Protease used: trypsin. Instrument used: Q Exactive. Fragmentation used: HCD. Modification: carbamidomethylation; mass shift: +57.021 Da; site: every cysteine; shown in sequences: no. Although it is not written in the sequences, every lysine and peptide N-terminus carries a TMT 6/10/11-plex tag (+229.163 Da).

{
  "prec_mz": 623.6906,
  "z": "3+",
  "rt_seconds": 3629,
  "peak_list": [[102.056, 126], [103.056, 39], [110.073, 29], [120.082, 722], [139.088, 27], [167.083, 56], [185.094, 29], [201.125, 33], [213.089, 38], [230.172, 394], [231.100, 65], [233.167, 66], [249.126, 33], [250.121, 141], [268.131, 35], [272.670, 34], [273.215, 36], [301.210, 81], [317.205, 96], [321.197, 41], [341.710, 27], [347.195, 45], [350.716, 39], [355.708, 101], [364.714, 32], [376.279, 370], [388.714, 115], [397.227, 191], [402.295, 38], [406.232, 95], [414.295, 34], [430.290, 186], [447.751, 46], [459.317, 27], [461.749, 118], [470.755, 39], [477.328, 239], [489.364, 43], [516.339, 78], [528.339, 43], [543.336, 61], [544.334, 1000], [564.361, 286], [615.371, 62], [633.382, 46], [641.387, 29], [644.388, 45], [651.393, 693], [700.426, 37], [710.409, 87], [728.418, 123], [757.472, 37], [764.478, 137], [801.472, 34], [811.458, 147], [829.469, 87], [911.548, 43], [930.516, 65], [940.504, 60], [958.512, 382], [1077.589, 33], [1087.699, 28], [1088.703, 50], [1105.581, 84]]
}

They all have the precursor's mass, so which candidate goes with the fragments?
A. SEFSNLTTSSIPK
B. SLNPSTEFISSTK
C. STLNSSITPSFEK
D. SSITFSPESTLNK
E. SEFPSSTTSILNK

B - SLNPSTEFISSTK. b and y ion matches: 2 for A, 14 for B, 2 for C, 2 for D and 2 for E.

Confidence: 0.99
Ions assigned:
376.279  y1
477.328  y2
564.361  y3
651.393  y4
764.478  y5
911.548  y6
317.205  b1
430.290  b2
544.334  b3
641.387  b4
728.418  b5
829.469  b6
958.512  b7
1105.581  b8
459.317  y2-H2O
633.382  y4-H2O
710.409  b5-H2O
811.458  b6-H2O
940.504  b7-H2O
402.295  a2
516.339  a3
700.426  a5
801.472  a6
930.516  a7
1077.589  a8
167.083  internal-PS-H2O
185.094  internal-PS
201.125  internal-IS
213.089  internal-TE-H2O
231.100  internal-TE
102.056  immonium E
120.082  immonium F
230.172  tag ion